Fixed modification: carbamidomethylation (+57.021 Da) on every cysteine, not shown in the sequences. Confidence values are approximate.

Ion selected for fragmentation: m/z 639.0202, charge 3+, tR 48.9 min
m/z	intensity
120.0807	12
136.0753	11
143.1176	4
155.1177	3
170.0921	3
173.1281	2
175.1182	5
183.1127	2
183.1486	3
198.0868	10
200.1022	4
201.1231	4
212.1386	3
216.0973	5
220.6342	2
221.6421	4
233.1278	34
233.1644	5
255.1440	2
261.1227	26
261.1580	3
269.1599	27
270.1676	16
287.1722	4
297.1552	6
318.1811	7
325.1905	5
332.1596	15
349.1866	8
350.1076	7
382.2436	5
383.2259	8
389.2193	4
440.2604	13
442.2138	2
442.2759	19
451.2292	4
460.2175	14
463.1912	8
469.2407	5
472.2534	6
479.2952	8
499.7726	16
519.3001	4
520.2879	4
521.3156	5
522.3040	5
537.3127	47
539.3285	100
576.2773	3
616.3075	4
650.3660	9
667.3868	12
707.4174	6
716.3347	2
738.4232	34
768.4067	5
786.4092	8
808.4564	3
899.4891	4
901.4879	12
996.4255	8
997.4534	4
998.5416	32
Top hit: GGTVTAFLGIPYAQPPLGR
How sure: fairly high
Calculated monoisotopic mass: 1914.0363 Da
Intensity explained: 68%
Protein match: Cholinesterase (BCHE, P06276)
Position in protein: 50-68
Residues whose order the peaks leave open: G1-T3, V4-I10, P16-G18
Peak assignments: 120.08 Imm-F, 136.08 Imm-Y, 173.13 internal-TV-28, 175.12 y1, 183.11 internal-TV-18, 198.09 b3-18, 200.10 internal-AQ, 201.12 internal-TV, 216.10 b3, 221.64 y4^2, 233.13 internal-PY-28, 233.16 internal-FL-28, 261.12 internal-PY, 261.16 internal-FL, 270.17 y5^2, 297.16 b4-18, 318.18 internal-FLG, 332.16 internal-PYA, 389.22 internal-AFLG, 442.28 y4, 460.22 internal-PYAQ, 469.24 b6-18, 499.77 y9^2, 522.30 y5-17, 539.33 y5, 616.31 b7-18, 650.37 y6-17, 667.39 y6, 738.42 y7, 786.41 b9-18, 899.49 b10-18, 901.49 y8, 998.54 y9

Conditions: Biological source: Homo sapiens. Fragmentation method: HCD.